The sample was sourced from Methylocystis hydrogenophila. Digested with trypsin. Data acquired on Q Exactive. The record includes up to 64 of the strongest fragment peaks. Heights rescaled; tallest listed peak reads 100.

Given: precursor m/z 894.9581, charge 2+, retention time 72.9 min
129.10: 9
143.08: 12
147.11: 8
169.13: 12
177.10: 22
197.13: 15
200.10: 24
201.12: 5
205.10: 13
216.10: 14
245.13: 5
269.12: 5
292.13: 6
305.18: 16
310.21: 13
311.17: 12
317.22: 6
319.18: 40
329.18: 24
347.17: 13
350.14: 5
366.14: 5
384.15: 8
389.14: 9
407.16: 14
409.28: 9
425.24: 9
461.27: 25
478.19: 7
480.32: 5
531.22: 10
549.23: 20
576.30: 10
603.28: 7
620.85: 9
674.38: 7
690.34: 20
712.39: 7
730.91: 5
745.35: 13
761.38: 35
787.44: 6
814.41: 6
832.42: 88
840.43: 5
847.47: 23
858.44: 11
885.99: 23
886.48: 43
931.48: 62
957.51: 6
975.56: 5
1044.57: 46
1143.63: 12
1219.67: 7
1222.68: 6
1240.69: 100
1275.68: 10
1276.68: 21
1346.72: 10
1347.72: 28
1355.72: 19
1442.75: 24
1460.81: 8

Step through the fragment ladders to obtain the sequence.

The precursor has m/z 894.9581 and charge 2+, which gives a neutral mass of 1787.902 Da.

Starting from water plus a proton (19.018), the y series reads from the C-terminus:
y1 147.11: +128.09 = K
y3 305.18: +158.07 = possibly A + S, or G + T (order not shown)
y ion 461.27: +156.09 = possibly R, or G + V (order not shown)
y ion 576.30: +115.03 = D
y ion 690.34: +114.04 = N
y ion 761.38: +71.04 = A
y ion 832.42: +71.04 = A
y ion 931.48: +99.06 = V
y ion 1044.57: +113.09 = L/I
y ion 1143.63: +99.06 = V
y ion 1240.69: +97.06 = P
y ion 1355.72: +115.03 = D
y ion 1442.75: +87.03 = S
Subtract the last y ion from the whole peptide (MH+): 346.16 = an unresolved gap

Series: b; read from: N-terminus; start: a proton (1.007):
b2 143.08: +142.07 = perhaps A + A
b3 200.10: +57.02 = G
b4 347.17: +147.07 = F
b6 549.23: +202.06 = possibly A + M, or D + S (order not shown)
b8 745.35: +196.12 = possibly P + V (order not shown)
b9 858.44: +113.09 = L/I
b10 957.51: +99.07 = V

Putting the steps together: {142.07}GFSDPVLVAAND{156.09}{158.07}K. This is not a full sequence. Read L as L or I.

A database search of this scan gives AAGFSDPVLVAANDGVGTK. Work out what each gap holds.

AA weighs 142.074, for the gap of 142.07.
GV weighs 156.090, for the gap of 156.09.
GT weighs 158.069, for the gap of 158.07.
The peptide's calculated mass is 1787.905 Da.

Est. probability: 0.99
Annotation:
- 1240.69: y13
- 832.42: y9
- 931.48: y10
- 1044.57: y11
- 319.18: a4
- 761.38: y8
- 461.27: y5
- 200.10: b3
- 1442.75: y15
- 177.10: int GF-CO
- 549.23: b6
- 690.34: y7
- 1355.72: y14
- 305.18: y3
- 197.13: int PV
- 407.16: int GFSD
- 347.17: b4
- 205.10: int GF
- 310.21: int PVL
- 745.35: b8
- 1143.63: y12
- 143.08: b2
- 169.13: int PV-CO
- 858.44: b9
- 531.22: b6-H2O
- 576.30: y6
- 425.24: int DPVL
- 129.10: y1-H2O
- 620.85: y13++
- 409.28: int PVLV
- 147.11: y1
- 292.13: int GFS
- 1222.68: y13-H2O
- 957.51: b10
- 814.41: y9-H2O
- 350.14: int FSD
- 840.43: b9-H2O
- 480.32: int PVLVA
Probably co-isolated: QSLIAGGWKPNVGYGLK, 2+, precursor 894.49. Ions: b2 216.10, y3 317.22, b3 329.18, y8 847.47, y9 975.56, y12 1275.68, y13 1346.72